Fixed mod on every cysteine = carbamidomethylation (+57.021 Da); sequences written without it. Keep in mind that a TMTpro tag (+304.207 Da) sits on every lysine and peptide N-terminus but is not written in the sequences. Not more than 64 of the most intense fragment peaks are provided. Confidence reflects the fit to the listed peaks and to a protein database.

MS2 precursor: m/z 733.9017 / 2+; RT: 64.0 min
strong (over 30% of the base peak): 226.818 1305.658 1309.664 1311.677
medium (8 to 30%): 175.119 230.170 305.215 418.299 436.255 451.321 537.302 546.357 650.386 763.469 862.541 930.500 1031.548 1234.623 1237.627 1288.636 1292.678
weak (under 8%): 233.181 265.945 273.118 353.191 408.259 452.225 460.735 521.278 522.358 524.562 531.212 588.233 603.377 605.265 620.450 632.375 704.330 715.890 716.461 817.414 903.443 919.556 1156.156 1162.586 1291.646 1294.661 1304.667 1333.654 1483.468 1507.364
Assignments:
b(4)	763.469
y(10)	1031.548
y(1)	175.119
b(1)	436.255
b(3)	650.386
intact tag	305.215
b(2)	537.302
b(5)	862.541
b(10)	1292.678
y(9)	930.500
y(7)	704.330
y(5)-17	531.212
y(8)	817.414
a(1)	408.259
b(6)	919.556
y(6)-17	588.233
y(6)	605.265
b(3)-18	632.375
y(2)-17	273.118
Proposed sequence: MTILVGNSGDR
Estimated confidence: almost certain
Alternatives: none close
Calculated monoisotopic mass: 1465.7884 Da | Mass error: +0.3 ppm | Explained intensity: 32% | Cleavages seen: 7 of 10 | Observed mass: 1465.789 Da | Residues the ladder does not order: N7-D10

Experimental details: Protein cleavage by trypsin. Acquisition was done on Orbitrap Fusion Lumos.